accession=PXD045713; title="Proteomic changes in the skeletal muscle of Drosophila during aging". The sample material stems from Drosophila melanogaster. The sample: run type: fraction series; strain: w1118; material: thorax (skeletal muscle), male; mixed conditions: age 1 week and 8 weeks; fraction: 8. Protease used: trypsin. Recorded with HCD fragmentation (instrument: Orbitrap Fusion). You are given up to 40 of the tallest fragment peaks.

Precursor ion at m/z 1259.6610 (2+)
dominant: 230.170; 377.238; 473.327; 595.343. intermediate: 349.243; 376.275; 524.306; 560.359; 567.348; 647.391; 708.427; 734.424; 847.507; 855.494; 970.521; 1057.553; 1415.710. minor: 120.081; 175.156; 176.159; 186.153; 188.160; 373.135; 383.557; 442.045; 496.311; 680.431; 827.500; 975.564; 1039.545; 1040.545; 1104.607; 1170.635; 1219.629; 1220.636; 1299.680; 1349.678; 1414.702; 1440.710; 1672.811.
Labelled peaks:
376.28	y_1
473.33	y_2
560.36	y_3
647.39	y_4
734.42	y_5
847.51	y_6
975.56	y_7
1104.61	y_8
1219.63	y_9
377.24	b_1
524.31	b_2
595.34	b_3
708.43	b_4
855.49	b_5
970.52	b_6
1057.55	b_7
1170.64	b_8
1299.68	b_9
1414.70	b_10
1039.55	b_7-H2O
349.24	a_1
496.31	a_2
567.35	a_3
680.43	a_4
827.50	a_5
373.14	int DEQ
120.08	immonium F
230.17	cleaved tag
1415.71	b_10 isotope
Peptide call: (+229.16)-FFALFDSLEDEQISSSPK(+229.16) (0.99)
Modified residues: a TMT 6/10/11-plex tag on the N-terminus and a TMT 6/10/11-plex tag on K18
Elemental formula: C110[13C]8H178N22[15N]2O36
Mass error: +1.2 ppm
Matched intensity: 95%
Bonds covered: 17 of 17
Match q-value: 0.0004
From protein: alpha-glucosidase (CD98hc, A0A0B4KGE4)
Precursor neutral mass: 2517.307 Da
Residues whose order the peaks leave open: none